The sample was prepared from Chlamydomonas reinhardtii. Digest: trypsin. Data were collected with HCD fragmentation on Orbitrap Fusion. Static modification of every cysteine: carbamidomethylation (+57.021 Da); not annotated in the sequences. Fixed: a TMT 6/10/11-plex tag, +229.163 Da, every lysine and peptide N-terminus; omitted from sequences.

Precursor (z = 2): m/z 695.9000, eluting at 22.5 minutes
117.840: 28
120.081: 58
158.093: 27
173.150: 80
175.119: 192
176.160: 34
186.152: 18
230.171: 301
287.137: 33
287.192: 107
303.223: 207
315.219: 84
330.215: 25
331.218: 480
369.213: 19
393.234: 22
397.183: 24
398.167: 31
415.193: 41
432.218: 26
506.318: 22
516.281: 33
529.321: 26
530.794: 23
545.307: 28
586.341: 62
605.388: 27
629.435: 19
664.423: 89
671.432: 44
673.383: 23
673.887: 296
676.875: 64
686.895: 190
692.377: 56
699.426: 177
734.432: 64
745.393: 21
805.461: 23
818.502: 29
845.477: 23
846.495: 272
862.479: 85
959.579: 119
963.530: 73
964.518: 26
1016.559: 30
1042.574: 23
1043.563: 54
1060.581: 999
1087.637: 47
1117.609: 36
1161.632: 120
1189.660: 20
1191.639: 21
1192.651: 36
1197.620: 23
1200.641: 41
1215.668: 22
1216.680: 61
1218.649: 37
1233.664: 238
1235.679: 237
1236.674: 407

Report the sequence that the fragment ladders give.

The neutral mass is 1389.785 Da for the 2+ precursor at m/z 695.9000.

y series, reading in from the C-terminus, initial value water plus a proton (19.018):
y1 175.119: +156.101 = R
y3 432.218: +257.099 = a gap that could be A + W, or C(+57.02) + P, or E + Q
y4 545.307: +113.089 = L/I
y5 692.377: +147.070 = F
y6 805.461: +113.084 = L/I
y7 862.479: +57.018 = G
y8 963.530: +101.051 = T
y9 1060.581: +97.051 = P
MH+ exceeds the last y ion by 330.21, corresponding to T with the terminal +229.16

The b series is read from the N-terminus and starts from a proton (1.007):
b1 331.218: +330.211 = T with the terminal +229.16
b3 529.321: +198.103 = a gap that could be P + T
b4 586.341: +57.020 = G
b5 699.426: +113.085 = L/I
b6 846.495: +147.069 = F
b7 959.579: +113.084 = L/I
b8 1087.637: +128.058 = Q
b9 1216.680: +129.043 = E
(MH+ - H2O) less the final b ion: 156.10 = R

Sequence matched: TPTGLFIQER (theoretical mass 1389.782 Da). These steps cannot tell L from I.

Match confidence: 0.99
What each peak is:
120.081  imm. F
158.093  y1-NH3
175.119  y1
230.171  intact tag
287.137  y2-NH3
303.223  a1
331.218  b1
369.213  internal PTGL
415.193  y3-NH3
432.218  y3
516.281  internal PTGLF
529.321  b3
530.794  y9^2
545.307  y4
586.341  b4
671.432  a5
686.895  precursor-H2O^2
692.377  y5
699.426  b5
805.461  y6
818.502  a6
846.495  b6
862.479  y7
959.579  b7
963.530  y8
1042.574  y9-H2O
1043.563  y9-NH3
1060.581  y9
1087.637  b8
1216.680  b9